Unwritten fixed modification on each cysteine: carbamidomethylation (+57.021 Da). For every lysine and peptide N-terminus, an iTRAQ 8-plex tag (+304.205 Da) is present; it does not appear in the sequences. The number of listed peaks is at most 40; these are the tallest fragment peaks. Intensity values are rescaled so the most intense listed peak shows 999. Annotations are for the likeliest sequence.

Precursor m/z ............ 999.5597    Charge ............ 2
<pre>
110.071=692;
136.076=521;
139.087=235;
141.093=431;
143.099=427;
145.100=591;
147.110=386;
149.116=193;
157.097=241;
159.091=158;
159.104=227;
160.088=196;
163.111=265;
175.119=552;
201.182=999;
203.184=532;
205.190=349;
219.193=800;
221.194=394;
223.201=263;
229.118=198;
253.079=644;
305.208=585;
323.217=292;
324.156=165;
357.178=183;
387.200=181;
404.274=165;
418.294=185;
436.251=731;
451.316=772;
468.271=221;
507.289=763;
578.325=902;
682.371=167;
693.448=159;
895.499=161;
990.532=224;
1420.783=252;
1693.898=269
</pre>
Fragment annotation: {"y1 +K": 451.316, "y3 +LE": 693.448, "y5 +SD": 895.499, "y10": 1420.783, "b1 +M": 436.251, "b2 +A": 507.289, "b3 +A": 578.325, "b7": 990.532}
Top candidate: MAAPVTDLSDLEK
Conf.: secure, 99%
Alternative assignments: -
Bond coverage: 7 of 12
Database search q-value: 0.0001
Protein: coproporphyrinogen oxidase (C7M84_019242, A0A3R7QBY4)
Termini: one end was not made by the enzyme
Order taken from the database: P4-D7, S9-D10, L11-E12

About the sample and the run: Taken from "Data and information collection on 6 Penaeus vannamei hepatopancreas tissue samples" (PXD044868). Sample from Penaeus vannamei. Sample details: material: hepatopancreas; treatment: white spot syndrome virus infection; time: 12 h post infection. Peptides were generated by digestion with trypsin. Instrument of acquisition: Q Exactive HF.